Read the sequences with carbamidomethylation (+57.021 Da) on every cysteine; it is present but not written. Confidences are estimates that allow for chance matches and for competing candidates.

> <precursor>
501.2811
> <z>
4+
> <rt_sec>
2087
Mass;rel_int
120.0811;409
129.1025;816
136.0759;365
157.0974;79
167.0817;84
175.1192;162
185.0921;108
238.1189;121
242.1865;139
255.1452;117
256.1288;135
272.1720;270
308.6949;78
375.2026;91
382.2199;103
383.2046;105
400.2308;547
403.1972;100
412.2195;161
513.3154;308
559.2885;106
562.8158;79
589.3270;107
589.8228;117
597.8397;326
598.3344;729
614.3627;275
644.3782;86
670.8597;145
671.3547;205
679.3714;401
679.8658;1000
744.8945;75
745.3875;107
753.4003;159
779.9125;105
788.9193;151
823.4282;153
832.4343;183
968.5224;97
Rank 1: IKPSAFYARPQ[+0.9840]QTIQPR
Confidence: low, 55%
Not ruled out: IKPSAFYARPQQ[+0.9840]TIQPR, low, 40%
Positional isomers that this scan does not fully resolve.
Protein's organism: Homo sapiens
Fragment ions for the leading candidate: y1 (175.12), y2 (272.17), y3 (400.23), y4 (513.32), y5 (614.36), y8 (968.52), y9++ (562.82), y10++ (598.33), y11++ (679.87), y12++ (753.40), y13++ (788.92), y14++ (832.43), b2 (242.19), b6 (644.38), b13++ (745.39), y2-NH3 (255.15), y3-H2O (382.22), y3-NH3 (383.20), y10-H2O++ (589.33), y10-NH3++ (589.82), y11-H2O++ (670.86), y11-NH3++ (671.35), y13-H2O++ (779.91), y14-H2O++ (823.43), internal PS-CO (157.10), internal PS-H2O (167.08), internal PS (185.09), internal PSA-H2O (238.12), internal PSA (256.13), internal PSAF (403.20), imm F (120.08), imm Y (136.08)

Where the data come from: Derived from Homo sapiens. For digestion, trypsin was used. These are HCD spectra.